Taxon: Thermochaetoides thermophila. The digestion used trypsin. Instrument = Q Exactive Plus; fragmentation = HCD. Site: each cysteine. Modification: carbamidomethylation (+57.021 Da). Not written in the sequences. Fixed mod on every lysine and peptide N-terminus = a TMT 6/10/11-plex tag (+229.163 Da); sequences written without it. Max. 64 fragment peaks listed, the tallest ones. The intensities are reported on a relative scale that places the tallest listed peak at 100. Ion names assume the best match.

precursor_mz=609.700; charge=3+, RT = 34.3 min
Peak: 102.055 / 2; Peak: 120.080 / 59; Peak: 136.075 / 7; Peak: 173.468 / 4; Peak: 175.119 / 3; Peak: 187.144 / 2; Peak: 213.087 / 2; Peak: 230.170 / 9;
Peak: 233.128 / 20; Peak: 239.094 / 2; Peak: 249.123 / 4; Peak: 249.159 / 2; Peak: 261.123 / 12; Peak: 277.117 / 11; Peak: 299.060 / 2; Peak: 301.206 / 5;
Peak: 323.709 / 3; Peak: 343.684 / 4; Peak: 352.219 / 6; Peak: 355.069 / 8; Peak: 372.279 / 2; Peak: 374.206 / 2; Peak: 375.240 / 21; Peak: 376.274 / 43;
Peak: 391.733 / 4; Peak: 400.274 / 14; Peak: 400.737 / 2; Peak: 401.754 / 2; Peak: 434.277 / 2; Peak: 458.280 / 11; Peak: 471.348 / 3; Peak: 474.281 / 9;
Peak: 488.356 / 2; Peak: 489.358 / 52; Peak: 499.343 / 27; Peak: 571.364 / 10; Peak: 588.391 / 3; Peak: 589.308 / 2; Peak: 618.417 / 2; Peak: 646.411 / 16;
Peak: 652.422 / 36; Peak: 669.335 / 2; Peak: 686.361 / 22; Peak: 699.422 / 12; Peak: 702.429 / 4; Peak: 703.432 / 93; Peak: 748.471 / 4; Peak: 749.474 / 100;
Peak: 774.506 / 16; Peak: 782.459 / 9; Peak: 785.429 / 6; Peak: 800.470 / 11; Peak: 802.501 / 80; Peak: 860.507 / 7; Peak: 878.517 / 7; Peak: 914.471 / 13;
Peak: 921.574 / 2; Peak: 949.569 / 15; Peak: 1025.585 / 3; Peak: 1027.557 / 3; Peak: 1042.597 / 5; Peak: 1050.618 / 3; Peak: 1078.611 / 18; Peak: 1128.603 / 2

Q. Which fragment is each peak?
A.
376.274 → y1 +K
489.358 → y2 +L
652.422 → y3 +Y
749.474 → y4 +P
375.240 → y4²⁺
878.517 → y5 +E
1025.585 → y6 +F
301.206 → b1 +A
400.274 → b2 +V
499.343 → b3 +V
646.411 → b4 +F
703.432 → b5 +G
802.501 → b6 +V
949.569 → b7 +F
1078.611 → b8 +E
860.507 → y5-H2O
372.279 → a2
471.348 → a3
618.417 → a4
774.506 → a6
921.574 → a7
1050.618 → a8
233.128 → internal PY-CO
249.123 → internal FE-CO
261.123 → internal PY
277.117 → internal FE
374.206 → internal PYL
102.055 → immonium E
120.080 → immonium F
136.075 → immonium Y
230.170 → cleaved tag

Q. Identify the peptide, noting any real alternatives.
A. AVVFGVFEPYLK
Assignment confidence: 0.99
Other candidates: none close
Likely co-fragmented peptide: LDIQTIEVPDWLR (3+, m/z 609.68): y1 175.119, b2 458.280, y3 474.281, b3 571.364, y4 589.308, y5 686.361, b4 699.422, y6 785.429, b5 800.470, y7 914.471, y8 1027.557, b7 1042.597, y9 1128.603